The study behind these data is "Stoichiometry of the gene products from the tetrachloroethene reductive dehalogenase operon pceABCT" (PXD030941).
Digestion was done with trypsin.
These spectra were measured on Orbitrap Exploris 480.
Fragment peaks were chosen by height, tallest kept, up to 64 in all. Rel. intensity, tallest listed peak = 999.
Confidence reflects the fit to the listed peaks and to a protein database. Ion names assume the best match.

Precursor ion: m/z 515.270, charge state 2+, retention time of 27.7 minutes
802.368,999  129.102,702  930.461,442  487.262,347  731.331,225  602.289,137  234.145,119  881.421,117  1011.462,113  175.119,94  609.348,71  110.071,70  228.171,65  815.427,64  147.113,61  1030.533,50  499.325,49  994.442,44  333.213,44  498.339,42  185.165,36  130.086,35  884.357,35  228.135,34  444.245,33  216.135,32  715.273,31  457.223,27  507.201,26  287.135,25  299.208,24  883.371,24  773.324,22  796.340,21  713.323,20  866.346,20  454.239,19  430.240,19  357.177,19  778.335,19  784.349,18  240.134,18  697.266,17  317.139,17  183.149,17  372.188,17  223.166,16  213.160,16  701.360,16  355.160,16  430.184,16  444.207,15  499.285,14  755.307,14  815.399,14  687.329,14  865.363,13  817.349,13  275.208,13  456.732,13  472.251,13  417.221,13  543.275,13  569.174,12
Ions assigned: 175.119 (y1+ +R), 430.240 (y4+ +PAS), 487.262 (y5+ +G), 602.289 (y6+ +D), 731.331 (y7+ +E), 802.368 (y8+ +A), 930.461 (y9+ +K), 228.171 (b2+ +VK), 299.208 (b3+ +A), 543.275 (b5+ +ED), 713.323 (y7-H2O+), 456.732 (y9-H2O++), 457.223 (y9-NH3++), 444.207 (internal KAED)
Peptide: VKAEDGPASR
Estimated probability: 99%
Backbone bonds with an ion: 7 of 9 | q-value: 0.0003 | Neutral mass: 1028.525 Da | Order not shown by the fragments: P7-S9